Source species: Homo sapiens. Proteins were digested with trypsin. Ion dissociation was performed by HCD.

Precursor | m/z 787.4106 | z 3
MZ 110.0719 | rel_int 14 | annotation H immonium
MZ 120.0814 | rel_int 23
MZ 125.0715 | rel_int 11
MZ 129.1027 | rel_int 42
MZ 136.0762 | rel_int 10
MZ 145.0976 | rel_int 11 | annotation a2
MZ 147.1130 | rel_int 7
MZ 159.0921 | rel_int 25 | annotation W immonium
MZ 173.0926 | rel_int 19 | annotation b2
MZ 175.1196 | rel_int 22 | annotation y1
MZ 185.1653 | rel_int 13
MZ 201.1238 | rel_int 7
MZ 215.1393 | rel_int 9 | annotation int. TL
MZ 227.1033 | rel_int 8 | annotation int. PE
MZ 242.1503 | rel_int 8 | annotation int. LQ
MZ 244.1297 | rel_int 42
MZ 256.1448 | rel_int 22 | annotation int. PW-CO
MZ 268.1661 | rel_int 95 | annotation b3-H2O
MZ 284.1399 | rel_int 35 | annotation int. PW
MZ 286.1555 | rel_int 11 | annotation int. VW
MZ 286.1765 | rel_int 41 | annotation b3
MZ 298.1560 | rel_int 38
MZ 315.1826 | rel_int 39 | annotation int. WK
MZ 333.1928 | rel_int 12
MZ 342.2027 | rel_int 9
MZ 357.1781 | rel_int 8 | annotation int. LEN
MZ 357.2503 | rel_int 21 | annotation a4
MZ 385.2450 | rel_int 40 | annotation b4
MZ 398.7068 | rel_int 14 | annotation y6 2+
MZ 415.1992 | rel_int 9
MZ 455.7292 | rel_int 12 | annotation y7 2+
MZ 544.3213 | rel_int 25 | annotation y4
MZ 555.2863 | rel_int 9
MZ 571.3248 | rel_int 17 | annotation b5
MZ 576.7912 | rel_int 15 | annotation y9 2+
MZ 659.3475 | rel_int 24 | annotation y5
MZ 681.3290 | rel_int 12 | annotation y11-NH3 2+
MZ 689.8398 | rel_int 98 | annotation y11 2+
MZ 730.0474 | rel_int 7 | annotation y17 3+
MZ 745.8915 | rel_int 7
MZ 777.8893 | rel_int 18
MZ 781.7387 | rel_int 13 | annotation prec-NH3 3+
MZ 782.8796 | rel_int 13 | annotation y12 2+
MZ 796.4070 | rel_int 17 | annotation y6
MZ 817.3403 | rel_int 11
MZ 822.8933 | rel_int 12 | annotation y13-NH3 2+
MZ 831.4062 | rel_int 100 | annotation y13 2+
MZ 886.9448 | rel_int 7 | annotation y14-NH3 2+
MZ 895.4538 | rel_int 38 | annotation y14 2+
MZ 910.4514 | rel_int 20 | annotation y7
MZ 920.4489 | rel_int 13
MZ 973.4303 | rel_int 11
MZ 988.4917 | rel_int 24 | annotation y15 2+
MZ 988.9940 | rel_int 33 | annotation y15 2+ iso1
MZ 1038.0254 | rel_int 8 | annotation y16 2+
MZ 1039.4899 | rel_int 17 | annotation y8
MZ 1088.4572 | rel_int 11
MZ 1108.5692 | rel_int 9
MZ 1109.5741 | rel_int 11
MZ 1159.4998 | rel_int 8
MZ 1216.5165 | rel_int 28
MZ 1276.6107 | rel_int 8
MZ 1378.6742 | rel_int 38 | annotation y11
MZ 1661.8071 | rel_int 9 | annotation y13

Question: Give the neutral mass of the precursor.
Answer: The neutral mass is 2359.210 Da, from (m/z − 1.00728) × 3.

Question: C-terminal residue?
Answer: Arginine, symbol R.

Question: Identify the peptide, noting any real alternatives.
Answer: ATLVWKPWPELENHDLQQR
P(correct): 99%